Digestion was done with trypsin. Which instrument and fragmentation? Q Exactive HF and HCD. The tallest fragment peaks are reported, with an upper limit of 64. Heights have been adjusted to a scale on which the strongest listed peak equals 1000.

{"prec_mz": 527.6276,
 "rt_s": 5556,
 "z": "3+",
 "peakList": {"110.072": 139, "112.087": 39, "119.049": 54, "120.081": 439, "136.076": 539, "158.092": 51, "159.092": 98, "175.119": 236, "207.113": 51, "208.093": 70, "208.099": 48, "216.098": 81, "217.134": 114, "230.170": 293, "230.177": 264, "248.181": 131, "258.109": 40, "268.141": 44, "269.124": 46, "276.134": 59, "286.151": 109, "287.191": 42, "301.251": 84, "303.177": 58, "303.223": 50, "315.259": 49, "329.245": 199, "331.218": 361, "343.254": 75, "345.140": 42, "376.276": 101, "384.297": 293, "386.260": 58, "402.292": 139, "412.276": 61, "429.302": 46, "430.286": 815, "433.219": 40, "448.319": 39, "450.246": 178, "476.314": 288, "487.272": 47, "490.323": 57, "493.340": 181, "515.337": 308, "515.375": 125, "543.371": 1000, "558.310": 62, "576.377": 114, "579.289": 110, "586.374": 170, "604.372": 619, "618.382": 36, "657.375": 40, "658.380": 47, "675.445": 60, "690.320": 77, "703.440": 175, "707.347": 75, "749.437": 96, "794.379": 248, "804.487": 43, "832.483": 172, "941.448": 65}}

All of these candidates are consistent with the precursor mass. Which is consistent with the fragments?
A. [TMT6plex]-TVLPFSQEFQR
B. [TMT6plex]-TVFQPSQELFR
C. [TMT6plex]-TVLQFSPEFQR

Pick A, [TMT6plex]-TVLPFSQEFQR.

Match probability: 99%
Fragment ions: 175.119 is y1, 303.177 is y2, 450.246 is y3, 579.289 is y4, 707.347 is y5, 794.379 is y6, 941.448 is y7, 331.218 is b1, 430.286 is b2, 543.371 is b3, 158.092 is y1-NH3, 286.151 is y2-NH3, 433.219 is y3-NH3, 690.320 is y5-NH3, 412.276 is b2-H2O, 303.223 is a1, 402.292 is a2, 515.375 is a3, 216.098 is internal-SQ, 258.109 is internal-QE, 276.134 is internal-FQ, 345.140 is internal-SQE, 112.087 is imm. R-NH3, 120.081 is imm. F, 230.170 is intact tag